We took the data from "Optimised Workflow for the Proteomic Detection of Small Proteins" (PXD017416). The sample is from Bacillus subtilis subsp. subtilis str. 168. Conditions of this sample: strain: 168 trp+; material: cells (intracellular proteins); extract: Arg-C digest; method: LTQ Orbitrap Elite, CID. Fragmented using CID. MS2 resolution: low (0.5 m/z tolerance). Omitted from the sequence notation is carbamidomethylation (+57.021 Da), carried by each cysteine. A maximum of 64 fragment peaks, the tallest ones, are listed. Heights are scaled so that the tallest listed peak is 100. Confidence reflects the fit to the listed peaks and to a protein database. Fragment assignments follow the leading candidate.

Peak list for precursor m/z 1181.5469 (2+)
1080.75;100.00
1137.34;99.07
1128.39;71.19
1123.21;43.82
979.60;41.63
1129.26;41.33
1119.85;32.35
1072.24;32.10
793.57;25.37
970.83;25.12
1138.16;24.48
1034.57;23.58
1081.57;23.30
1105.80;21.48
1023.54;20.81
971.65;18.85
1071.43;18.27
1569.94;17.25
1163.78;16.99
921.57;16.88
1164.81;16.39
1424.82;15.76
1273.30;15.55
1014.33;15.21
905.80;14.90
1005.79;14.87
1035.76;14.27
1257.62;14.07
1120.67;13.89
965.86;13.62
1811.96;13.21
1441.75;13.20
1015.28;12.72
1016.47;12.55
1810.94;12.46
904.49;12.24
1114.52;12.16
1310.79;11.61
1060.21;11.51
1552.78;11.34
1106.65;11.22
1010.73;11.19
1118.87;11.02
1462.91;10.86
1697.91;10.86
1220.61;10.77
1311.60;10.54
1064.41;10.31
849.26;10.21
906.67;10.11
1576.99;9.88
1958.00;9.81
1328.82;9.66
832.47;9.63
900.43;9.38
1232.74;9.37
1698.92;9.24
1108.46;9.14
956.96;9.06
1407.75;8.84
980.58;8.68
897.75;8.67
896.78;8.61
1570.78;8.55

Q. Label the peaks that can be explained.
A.
- 793.57: y7
- 921.57: y8
- 1034.57: y9
- 1105.80: y10
- 1220.61: y11
- 1462.91: y13
- 1576.99: y14
- 1010.73: y18^2
- 1060.21: y19^2
- 900.43: b8
- 1014.33: b9
- 1257.62: b11
- 1441.75: b13
- 1569.94: b14
- 1697.91: b15
- 1810.94: b16
- 1958.00: b17
- 979.60: b17^2
- 1080.75: b19^2
- 1137.34: b20^2
- 904.49: y8-17
- 1552.78: b14-17
- 1035.76: y9 M+1
- 1106.65: y10 M+1
- 1570.78: b14 M+1
- 1698.92: b15 M+1
- 1811.96: b16 M+1

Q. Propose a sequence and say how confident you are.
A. NEVANEENNQDALQKLFSDIA
Match confidence: 0.99

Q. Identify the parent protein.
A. Large ribosomal subunit protein bL17 (rplQ, P20277), residues 68 to 88.

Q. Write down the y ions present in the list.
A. y7, y8, y9, y10, y11, y13, y14, y18 and y19.